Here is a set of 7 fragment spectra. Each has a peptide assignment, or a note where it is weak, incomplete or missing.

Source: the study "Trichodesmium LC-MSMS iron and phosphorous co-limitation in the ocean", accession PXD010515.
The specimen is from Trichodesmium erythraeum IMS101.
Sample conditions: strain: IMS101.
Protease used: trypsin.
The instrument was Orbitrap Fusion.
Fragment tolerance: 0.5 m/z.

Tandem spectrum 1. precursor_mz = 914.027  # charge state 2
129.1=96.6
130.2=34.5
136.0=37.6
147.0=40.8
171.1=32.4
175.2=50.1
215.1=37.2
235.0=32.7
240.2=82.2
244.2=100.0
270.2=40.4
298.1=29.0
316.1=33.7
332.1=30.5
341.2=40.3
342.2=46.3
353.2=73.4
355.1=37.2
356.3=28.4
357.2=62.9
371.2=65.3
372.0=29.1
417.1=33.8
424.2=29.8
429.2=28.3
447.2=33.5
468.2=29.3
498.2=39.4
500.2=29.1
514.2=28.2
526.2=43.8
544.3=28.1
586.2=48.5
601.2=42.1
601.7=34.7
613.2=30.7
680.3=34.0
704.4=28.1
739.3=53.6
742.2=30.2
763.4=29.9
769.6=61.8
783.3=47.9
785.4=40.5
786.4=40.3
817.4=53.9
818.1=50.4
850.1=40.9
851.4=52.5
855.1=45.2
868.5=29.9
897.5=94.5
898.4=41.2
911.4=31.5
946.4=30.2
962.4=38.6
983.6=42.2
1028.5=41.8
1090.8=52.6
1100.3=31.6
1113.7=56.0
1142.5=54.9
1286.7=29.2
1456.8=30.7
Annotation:
ion	m/z
y1 +K	147.0
y2 +P	244.2
y3 +L	357.2
y8	786.4
y10 +IE	1028.5
y14	1456.8
y15^2 +I	785.4
b3 +EKI	371.2
b12	1286.7
b3-18	353.2
b4-18	468.2
First choice: EKIDSILIETSGLALPK
Reliability: almost certain, 99%
Other possibilities: -
Backbone bonds with an ion: 8 of 16
Taxon: Trichodesmium erythraeum

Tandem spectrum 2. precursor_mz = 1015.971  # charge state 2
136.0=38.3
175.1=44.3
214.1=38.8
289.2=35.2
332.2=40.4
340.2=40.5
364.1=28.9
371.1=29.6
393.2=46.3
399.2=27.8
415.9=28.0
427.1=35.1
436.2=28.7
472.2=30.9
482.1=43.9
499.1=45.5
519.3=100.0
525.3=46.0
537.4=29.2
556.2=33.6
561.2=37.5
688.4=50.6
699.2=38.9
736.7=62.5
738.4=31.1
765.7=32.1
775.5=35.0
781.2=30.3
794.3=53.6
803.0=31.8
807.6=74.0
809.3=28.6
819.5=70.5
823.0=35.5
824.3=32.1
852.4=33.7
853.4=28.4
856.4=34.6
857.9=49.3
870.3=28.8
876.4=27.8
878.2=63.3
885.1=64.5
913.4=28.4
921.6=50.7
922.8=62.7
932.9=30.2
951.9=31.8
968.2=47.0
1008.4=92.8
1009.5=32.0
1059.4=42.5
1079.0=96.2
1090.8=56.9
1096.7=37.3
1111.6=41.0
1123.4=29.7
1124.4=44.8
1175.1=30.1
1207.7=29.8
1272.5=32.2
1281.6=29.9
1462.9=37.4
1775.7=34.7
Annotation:
ion	m/z
y1 +R	175.1
y5	519.3
y7 +FD	781.2
y8 +A	852.4
y10 +GV	1008.4
y11 +D	1123.4
y18^2	951.9
b7	807.6
y12-17	1207.7
b3-17	340.2
b5-17	556.2
a2	214.1
y10+i	1009.5
First choice: QIDESSFTDGVAFDGSSIR
Reliability: highly likely, 90%
Other possibilities: -
Backbone bonds with an ion: 8 of 18
Taxon: Trichodesmium erythraeum

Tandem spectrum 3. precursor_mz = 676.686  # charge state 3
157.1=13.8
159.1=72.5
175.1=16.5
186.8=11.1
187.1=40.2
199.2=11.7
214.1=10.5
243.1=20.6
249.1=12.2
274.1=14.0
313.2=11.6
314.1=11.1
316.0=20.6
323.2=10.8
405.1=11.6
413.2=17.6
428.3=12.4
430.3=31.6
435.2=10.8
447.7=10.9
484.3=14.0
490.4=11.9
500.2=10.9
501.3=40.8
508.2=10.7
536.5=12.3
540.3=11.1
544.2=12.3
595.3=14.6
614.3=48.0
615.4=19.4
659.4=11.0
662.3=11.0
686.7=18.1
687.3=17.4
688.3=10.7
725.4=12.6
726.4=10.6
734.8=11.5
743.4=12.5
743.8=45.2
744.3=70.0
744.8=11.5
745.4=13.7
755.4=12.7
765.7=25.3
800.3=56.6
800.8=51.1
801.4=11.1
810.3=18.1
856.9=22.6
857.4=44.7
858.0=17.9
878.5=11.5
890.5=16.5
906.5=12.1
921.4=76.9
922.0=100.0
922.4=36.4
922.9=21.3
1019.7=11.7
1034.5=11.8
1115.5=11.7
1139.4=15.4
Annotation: no assignments
First choice: unidentified

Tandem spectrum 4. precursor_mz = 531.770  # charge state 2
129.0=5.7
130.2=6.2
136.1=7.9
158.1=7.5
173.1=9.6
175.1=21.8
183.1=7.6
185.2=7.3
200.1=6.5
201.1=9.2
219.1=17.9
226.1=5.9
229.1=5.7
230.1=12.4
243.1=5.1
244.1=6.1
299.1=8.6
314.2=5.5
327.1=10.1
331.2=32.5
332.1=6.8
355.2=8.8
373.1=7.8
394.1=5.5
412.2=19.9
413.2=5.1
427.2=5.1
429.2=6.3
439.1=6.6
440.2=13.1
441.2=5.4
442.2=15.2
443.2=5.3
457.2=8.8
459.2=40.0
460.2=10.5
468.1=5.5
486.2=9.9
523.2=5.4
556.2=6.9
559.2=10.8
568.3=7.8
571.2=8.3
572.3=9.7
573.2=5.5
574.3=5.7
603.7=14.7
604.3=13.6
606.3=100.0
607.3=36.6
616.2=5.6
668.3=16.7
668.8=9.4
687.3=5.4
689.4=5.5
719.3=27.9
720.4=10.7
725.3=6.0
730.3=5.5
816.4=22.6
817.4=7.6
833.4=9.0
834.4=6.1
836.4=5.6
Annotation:
ion	m/z
y1 +R	175.1
y3 +GV	331.2
y4 +Q	459.2
y5 +F	606.3
y6 +L	719.3
y7 +N	833.4
b3 +GGN[Deamidated]	230.1
b5 +NL	457.2
b6 +F	604.3
y1-17	158.1
y3-17	314.2
y4-17	442.2
y7-17	816.4
b4-17	327.1
b5-18	439.1
b5-17	440.2
a5	429.2
y4-17+i	443.2
y4+i	460.2
y5+i	607.3
y6+i	720.4
y7-17+i	817.4
y7+i	834.4
First choice: GGN[Deamidated]NLFQGVR
Reliability: highly likely, 85%
Other possibilities: GGNN[Deamidated]LFQGVR (less likely, 10%)
Backbone bonds with an ion: 6 of 9
Taxon: Trichodesmium erythraeum

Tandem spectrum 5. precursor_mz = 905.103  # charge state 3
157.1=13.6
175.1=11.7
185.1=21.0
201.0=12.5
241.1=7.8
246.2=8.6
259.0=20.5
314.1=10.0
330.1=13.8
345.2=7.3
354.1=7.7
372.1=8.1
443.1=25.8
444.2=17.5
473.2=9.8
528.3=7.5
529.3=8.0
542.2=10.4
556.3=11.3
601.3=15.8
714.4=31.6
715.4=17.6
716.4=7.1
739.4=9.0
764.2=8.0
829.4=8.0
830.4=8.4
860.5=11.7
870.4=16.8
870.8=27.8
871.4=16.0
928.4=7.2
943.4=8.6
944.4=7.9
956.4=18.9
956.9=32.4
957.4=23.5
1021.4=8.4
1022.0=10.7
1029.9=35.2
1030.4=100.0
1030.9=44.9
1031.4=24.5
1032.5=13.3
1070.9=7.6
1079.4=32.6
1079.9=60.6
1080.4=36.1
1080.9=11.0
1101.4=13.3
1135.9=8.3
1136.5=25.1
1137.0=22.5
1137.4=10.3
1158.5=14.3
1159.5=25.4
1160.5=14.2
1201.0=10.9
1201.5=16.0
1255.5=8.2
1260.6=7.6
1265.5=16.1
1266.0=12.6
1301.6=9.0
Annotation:
ion	m/z
y1 +R	175.1
y2 +A	246.2
y3 +V	345.2
y4 +Q	473.2
y5 +Q	601.3
y6 +L	714.4
y7 +D	829.4
y8 +N	943.4
y9 +S	1030.4
y10 +A	1101.4
y11 +G	1158.5
y16^2	870.8
y18^2 +GD	956.9
y19^2 +F	1029.9
y20^2 +V	1079.9
y21^2 +I	1136.5
y22^2 +E	1201.0
y23^2 +E	1265.5
b2 +LA	185.1
b3 +E	314.1
b4 +E	443.1
b5 +I	556.3
a2	157.1
a5	528.3
y6+i	715.4
First choice: LAEEIVFGDEEVTTGASNDLQQVAR with a sodium ion in place of a proton (+21.982 Da); the site is not settled
Reliability: highly likely, 90%
Other possibilities: -
Taxon: Trichodesmium erythraeum

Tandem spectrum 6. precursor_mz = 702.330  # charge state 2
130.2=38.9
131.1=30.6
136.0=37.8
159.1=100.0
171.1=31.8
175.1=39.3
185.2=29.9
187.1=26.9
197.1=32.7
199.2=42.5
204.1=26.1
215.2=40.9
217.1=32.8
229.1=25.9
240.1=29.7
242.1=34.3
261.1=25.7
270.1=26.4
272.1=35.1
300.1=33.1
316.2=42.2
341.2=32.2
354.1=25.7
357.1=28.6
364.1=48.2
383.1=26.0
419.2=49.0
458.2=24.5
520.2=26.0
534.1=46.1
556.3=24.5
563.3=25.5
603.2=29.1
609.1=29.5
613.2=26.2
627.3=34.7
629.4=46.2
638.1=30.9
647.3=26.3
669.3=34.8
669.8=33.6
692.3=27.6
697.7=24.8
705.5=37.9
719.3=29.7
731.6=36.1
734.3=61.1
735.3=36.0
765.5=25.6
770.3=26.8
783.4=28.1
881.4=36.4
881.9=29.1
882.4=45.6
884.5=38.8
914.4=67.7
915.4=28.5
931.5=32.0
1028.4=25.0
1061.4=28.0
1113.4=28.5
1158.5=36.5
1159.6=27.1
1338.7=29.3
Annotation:
ion	m/z
y2 +GK	204.1
y4 +SQ	419.2
y5 +D	534.1
y6 +L	647.3
y7 +S	734.3
y8 +F	881.4
y9 +F	1028.4
b2 +SA	159.1
b6	669.3
y2-17	187.1
y10-18^2	563.3
b3-18	242.1
b4-18	357.1
y7+i	735.3
First choice: SATDFFSLDSQGK picked at isotope +1
Reliability: almost certain, 99%
Other possibilities: -
Backbone bonds with an ion: 8 of 12
Taxon: Trichodesmium erythraeum

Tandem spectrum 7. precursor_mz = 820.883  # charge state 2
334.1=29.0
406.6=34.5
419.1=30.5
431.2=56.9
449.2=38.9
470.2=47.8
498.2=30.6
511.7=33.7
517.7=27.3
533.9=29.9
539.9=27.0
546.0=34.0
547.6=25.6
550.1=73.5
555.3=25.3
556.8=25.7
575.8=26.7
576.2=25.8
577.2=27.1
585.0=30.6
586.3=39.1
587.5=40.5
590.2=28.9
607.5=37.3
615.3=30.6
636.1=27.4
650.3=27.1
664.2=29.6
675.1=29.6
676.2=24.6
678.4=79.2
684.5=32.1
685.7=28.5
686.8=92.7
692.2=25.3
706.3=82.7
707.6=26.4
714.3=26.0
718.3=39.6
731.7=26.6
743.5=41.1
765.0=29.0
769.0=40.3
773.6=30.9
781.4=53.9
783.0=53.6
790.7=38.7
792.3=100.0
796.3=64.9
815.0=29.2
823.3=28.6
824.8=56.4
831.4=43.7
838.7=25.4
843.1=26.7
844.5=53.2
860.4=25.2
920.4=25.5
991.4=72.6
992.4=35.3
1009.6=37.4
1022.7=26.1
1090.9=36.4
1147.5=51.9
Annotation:
ion	m/z
y4	431.2
y6 +C[Carbamidomethyl]N[Deamidated]	706.3
y8 +TI	920.4
y9 +A	991.4
y10^2 +V	546.0
y11 +G	1147.5
y15^2	792.3
b7	650.3
y9+i	992.4
First choice: GYDSAGVATIC[Carbamidomethyl]N[Deamidated]GQVK
Reliability: highly likely, 95%
Other possibilities: -
Backbone bonds with an ion: 7 of 15
Taxon: Trichodesmium erythraeum